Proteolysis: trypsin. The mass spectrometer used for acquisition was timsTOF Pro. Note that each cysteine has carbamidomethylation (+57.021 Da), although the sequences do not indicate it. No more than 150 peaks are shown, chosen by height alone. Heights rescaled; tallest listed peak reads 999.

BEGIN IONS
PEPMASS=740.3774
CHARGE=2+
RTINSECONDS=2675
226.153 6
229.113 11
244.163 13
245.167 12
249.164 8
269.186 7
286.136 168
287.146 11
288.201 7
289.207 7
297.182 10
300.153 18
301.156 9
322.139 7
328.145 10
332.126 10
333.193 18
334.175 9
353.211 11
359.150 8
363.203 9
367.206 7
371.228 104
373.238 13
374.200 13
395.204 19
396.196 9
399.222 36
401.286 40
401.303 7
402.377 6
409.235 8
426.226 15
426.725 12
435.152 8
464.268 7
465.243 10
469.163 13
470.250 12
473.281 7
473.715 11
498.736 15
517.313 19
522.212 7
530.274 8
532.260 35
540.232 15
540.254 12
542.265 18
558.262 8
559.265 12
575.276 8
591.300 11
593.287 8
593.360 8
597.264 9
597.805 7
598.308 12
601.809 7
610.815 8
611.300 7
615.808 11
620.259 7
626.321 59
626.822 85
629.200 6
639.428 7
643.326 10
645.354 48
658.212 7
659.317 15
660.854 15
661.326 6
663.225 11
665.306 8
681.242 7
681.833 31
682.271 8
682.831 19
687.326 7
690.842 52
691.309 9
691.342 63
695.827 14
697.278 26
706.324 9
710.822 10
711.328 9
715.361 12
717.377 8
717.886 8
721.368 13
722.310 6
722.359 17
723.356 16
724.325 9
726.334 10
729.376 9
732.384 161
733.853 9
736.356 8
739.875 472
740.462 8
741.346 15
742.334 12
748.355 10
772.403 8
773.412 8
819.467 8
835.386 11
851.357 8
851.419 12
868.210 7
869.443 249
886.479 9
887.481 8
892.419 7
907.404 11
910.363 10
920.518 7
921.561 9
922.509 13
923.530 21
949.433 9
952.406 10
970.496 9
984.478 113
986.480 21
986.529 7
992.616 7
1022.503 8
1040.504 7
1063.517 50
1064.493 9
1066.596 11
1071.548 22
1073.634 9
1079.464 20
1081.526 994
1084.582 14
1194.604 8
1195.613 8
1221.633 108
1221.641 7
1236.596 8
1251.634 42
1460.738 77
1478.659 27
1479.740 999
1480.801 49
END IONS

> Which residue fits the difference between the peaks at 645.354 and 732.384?
Observed 87.030, residue mass 87.032, matched to serine (S).

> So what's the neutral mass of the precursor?
Take the m/z, subtract 1.00728, multiply what remains by 2, and you get 1478.740 Da.

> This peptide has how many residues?
13 residues in total.

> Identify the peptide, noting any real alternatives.
  VEGLPDHSEDLIR - 99%

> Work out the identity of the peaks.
[(229.11, "b2"), (286.14, "b3"), (288.20, "y2"), (300.15, "EGL internal"), (371.23, "a4"), (399.22, "b4"), (401.29, "y3"), (426.23, "y7-H2O(2+)"), (426.73, "y7-H2O(2+) iso1"), (469.16, "DHSE internal"), (473.72, "b9-H2O(2+)"), (532.26, "y9-H2O(2+)"), (540.23, "b10(2+)"), (593.29, "b6-H2O"), (597.81, "y10(2+)"), (611.30, "b6"), (626.32, "y11(2+)"), (626.82, "y11(2+) iso1"), (645.35, "y5"), (681.24, "PDHSED internal"), (681.83, "y12-H2O(2+)"), (690.84, "y12(2+)"), (691.34, "y12(2+) iso1"), (715.36, "y6-NH3"), (732.38, "y6"), (748.36, "b7"), (835.39, "b8"), (851.42, "y7-H2O"), (869.44, "y7"), (984.48, "y8"), (1063.52, "y9-H2O"), (1064.49, "y9-NH3"), (1079.46, "b10"), (1081.53, "y9"), (1194.60, "y10"), (1195.61, "y10 iso1"), (1251.63, "y11"), (1479.74, "p")]

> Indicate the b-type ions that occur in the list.
b2, b3, b4, b6, b7, b8 and b10.

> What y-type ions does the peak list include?
y2, y3, y5, y6, y7, y8, y9, y10, y11 and y12.